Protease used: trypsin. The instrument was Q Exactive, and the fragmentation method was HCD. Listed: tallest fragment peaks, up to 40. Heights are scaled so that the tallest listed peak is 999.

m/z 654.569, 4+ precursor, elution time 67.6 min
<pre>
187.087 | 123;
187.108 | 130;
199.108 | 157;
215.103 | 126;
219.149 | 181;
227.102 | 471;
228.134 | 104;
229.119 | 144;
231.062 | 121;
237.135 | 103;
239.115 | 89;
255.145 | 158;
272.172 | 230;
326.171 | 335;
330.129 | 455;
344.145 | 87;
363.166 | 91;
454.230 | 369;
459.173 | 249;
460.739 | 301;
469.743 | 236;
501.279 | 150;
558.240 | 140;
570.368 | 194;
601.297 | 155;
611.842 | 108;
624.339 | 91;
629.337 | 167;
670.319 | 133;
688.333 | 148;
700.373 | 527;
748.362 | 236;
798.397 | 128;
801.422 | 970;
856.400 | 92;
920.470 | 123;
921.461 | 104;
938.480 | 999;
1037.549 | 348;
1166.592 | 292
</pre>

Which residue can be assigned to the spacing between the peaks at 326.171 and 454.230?
Observed 128.059, residue mass 128.059, matched to glutamine (Q).

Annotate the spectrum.
- y2, 272.172
- y4, 501.279
- y5, 629.337
- y6, 700.373
- y7, 801.422
- y8, 938.480
- y8++, 469.743
- y9, 1037.549
- y10, 1166.592
- y13++, 748.362
- b2, 227.102
- b3, 326.171
- b4, 454.230
- b5, 601.297
- b6, 688.333
- y2-NH3, 255.145
- y8-H2O, 920.470
- y8-NH3, 921.461
- y8-H2O++, 460.739
- b6-H2O, 670.319
- b7-H2O, 856.400
- a2, 199.108
- VD-CO internal, 187.108
- VD internal, 215.103
- VQ internal, 228.134
- EV internal, 229.119
- DD internal, 231.062
- VH internal, 237.135
- HT internal, 239.115
- VDD internal, 330.129
- DVE internal, 344.145
- QFS internal, 363.166
- DDVE internal, 459.173

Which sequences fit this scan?
PEVQFSWFVDDVEVHTAQTQPR
Confidence in the match: near certain, 99%
Other contenders: n/a

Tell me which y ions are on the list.
y2, y4, y5, y6, y7, y8, y9, y10 and y13.

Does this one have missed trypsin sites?
No, none.